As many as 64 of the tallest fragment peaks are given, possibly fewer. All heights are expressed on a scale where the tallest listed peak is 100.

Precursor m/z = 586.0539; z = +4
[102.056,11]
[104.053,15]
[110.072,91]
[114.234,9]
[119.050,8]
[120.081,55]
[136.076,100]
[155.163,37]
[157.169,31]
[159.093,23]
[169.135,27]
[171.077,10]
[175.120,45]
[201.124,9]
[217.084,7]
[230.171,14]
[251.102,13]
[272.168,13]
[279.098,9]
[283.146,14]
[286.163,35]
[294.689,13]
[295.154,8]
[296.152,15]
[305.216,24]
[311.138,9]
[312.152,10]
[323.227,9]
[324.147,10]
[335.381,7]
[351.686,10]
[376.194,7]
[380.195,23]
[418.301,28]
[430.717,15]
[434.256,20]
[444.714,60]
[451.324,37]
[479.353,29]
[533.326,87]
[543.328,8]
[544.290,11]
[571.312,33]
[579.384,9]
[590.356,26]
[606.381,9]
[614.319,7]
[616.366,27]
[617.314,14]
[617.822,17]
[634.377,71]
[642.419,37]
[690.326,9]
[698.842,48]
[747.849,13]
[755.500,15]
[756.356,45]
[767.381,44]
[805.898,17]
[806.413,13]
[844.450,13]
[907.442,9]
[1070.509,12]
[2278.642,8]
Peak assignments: [(175.120, "y1+"), (767.381, "y6+"), (617.314, "y9++"), (698.842, "y10++"), (756.356, "y11++"), (805.898, "y12++"), (418.301, "b1+"), (533.326, "b2+"), (634.377, "b3+"), (295.154, "y2-NH3+"), (690.326, "y10-NH3++"), (747.849, "y11-NH3++"), (616.366, "b3-H2O+"), (606.381, "a3+"), (217.084, "int. DT"), (251.102, "int. DY-CO"), (279.098, "int. DY"), (283.146, "int. YF-CO"), (311.138, "int. YF"), (102.056, "Imm-E"), (110.072, "Imm-H"), (120.081, "Imm-F"), (136.076, "Imm-Y"), (305.216, "whole tag")]
Top candidate: (tmtpro)-LDTPVDYFYRPETQHR, probability 99%
Mods: a TMTpro tag on the N-terminus; Elemental formula: C100[13C]7H158N26[15N]2O31; Calculated mass: 2340.1823 Da; Precursor mass error: +1.8 ppm; Intensity explained: 53%; Bond coverage: 9 of 15; Observed mass: 2340.186 Da

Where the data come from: This sample is of Mus musculus origin. Conditions of this sample: material: medial prefrontal cortex. Digest: trypsin. Acquisition was done on Orbitrap Fusion Lumos.